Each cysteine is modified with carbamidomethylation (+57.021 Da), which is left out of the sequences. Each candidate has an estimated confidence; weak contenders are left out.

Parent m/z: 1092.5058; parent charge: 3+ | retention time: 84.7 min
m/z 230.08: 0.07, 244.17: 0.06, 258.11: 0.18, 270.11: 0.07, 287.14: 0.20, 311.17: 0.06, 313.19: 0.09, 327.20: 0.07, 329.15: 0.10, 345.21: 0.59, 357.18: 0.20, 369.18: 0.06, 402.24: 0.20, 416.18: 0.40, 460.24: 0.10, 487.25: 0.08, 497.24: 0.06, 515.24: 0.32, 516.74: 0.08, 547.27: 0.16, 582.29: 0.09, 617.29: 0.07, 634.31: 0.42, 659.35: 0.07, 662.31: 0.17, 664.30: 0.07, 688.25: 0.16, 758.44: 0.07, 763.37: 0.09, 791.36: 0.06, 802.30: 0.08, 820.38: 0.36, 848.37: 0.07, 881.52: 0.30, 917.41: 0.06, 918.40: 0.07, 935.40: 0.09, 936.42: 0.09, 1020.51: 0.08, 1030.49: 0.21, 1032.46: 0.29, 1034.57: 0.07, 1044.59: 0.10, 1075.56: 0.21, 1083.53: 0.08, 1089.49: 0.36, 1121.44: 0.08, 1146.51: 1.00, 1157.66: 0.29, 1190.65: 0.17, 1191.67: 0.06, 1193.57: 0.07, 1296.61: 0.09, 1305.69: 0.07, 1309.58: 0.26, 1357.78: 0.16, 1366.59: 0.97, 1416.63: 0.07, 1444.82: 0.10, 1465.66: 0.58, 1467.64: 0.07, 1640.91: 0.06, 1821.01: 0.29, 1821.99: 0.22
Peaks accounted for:
345.21 → y3+
460.24 → y4+
547.27 → y5+
634.31 → y6+
820.38 → y7+
1032.46 → y9+
516.74 → y9++
1089.49 → y10+
1146.51 → y11+
1309.58 → y12+
1366.59 → y13+
1465.66 → y14+
287.14 → b3+
416.18 → b4+
515.24 → b5+
662.31 → b6+
791.36 → b7+
848.37 → b8+
935.40 → b9+
327.20 → y3-H2O+
270.11 → b3-NH3+
497.24 → b5-H2O+
917.41 → b9-H2O+
1030.49 → b10-H2O+
487.25 → a5+
230.08 → int(DN)
258.11 → int(QE)
313.19 → int(NVV)
329.15 → int(AQE)
357.18 → int(QEV)
Proposed sequence: SAQEVFEGSIYSLADNVVGYGGPDWSSDPTK
Match confidence: 99%
Modified residues: none | Elemental formula: C145H211N35O52 | Precursor error: +0.4 ppm | Share of listed intensity explained: 67% | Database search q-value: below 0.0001 | Organism: Phaeodactylum tricornutum | Measured neutral mass: 3274.496 Da

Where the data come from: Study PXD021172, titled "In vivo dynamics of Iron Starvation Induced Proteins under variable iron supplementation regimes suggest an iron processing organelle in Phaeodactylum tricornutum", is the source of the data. Species of origin: Phaeodactylum tricornutum. Sample conditions: material: cells. The protein sample was treated with trypsin for digestion. The instrument in this experiment was Q Exactive Plus.